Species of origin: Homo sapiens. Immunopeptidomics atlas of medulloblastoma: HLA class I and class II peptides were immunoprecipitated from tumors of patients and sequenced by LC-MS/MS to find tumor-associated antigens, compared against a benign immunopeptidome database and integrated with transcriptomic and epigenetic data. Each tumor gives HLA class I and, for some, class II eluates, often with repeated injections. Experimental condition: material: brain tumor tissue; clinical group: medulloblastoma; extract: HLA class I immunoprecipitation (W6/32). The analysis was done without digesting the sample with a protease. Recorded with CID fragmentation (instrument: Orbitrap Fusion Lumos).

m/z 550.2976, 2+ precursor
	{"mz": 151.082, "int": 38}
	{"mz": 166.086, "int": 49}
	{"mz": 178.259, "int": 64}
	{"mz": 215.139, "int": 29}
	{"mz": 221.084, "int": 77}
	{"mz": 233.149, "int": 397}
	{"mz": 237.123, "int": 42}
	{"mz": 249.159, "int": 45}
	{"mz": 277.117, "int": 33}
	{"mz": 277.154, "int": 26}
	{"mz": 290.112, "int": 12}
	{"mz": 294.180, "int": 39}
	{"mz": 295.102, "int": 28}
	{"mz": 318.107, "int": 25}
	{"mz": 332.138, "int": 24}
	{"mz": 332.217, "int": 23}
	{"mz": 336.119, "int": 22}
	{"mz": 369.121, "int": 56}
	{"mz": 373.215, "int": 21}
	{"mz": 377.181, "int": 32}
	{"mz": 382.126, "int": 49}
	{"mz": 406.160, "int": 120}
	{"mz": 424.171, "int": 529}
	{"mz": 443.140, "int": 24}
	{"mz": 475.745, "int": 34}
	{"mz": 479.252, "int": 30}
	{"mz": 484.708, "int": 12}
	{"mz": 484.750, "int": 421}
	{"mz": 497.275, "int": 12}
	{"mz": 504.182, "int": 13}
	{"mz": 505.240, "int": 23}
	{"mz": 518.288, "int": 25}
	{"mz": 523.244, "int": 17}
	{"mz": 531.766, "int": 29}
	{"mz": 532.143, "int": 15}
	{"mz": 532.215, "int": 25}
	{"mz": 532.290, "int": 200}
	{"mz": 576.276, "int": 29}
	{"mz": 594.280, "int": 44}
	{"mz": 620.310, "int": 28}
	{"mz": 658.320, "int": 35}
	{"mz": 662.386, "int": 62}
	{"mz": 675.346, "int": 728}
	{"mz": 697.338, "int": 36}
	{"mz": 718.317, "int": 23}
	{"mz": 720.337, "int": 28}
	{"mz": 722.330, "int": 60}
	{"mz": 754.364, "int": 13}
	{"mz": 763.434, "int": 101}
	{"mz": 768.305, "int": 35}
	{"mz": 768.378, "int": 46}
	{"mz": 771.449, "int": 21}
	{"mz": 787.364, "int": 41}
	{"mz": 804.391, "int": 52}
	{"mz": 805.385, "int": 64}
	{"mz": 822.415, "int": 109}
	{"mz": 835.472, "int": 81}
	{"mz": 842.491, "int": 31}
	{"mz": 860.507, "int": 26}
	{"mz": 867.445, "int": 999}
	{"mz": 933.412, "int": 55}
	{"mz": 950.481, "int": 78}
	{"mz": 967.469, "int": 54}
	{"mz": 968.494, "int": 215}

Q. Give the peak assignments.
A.
215.139  y2-H2O
233.149  y2
332.217  y3
697.338  b6
768.378  b7
867.445  b8
950.481  b9-H2O
968.494  b9

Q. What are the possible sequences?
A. LPVEEEAVTL (0.99)
Another precursor seems to contribute: NYVQAVEEF (2+, m/z 549.76): y1 166.086, b3 377.181, y3 424.171, b4 505.240, b5 576.276, y5 594.280, b6 675.346, y6 722.330, b7 804.391